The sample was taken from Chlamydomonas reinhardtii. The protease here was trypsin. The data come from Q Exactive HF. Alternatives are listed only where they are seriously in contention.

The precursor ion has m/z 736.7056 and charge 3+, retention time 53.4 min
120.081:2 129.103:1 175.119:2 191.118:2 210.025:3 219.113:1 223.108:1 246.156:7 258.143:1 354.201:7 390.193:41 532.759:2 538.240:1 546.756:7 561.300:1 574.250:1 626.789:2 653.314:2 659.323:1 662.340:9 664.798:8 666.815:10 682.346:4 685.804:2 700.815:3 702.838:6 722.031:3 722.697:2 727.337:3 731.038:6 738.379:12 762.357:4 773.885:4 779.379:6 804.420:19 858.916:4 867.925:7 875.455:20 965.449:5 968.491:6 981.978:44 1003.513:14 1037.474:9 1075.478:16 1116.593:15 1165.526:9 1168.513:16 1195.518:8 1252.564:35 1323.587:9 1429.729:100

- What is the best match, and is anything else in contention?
  SYTRRDPSELQAAATSVEAR
Confidence: 0.99
Alternatives: none in contention

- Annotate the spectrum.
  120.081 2 unknown
129.103 1 unknown
175.119 2 y1
191.118 2 unknown
210.025 3 unknown
219.113 1 unknown
223.108 1 a2
246.156 7 y2
258.143 1 unknown
354.201 7 unknown
390.193 41 b6++
532.759 2 unknown
538.240 1 b9-NH3++
546.756 7 b9++
561.300 1 y5
574.250 1 unknown
626.789 2 unknown
653.314 2 unknown
659.323 1 unknown
662.340 9 y6
664.798 8 unknown
666.815 10 unknown
682.346 4 unknown
685.804 2 unknown
700.815 3 unknown
702.838 6 b12++
722.031 3 unknown
722.697 2 unknown
727.337 3 unknown
731.038 6 prec-NH3+++
738.379 12 unknown
762.357 4 b6-NH3
773.885 4 b14++
779.379 6 b6
804.420 19 y8
858.916 4 b16-H2O++
867.925 7 b16++
875.455 20 y9
965.449 5 unknown
968.491 6 unknown
981.978 44 b18++
1003.513 14 y10
1037.474 9 unknown
1075.478 16 b9-NH3
1116.593 15 y11
1165.526 9 unknown
1168.513 16 unknown
1195.518 8 unknown
1252.564 35 unknown
1323.587 9 unknown
1429.729 100 y14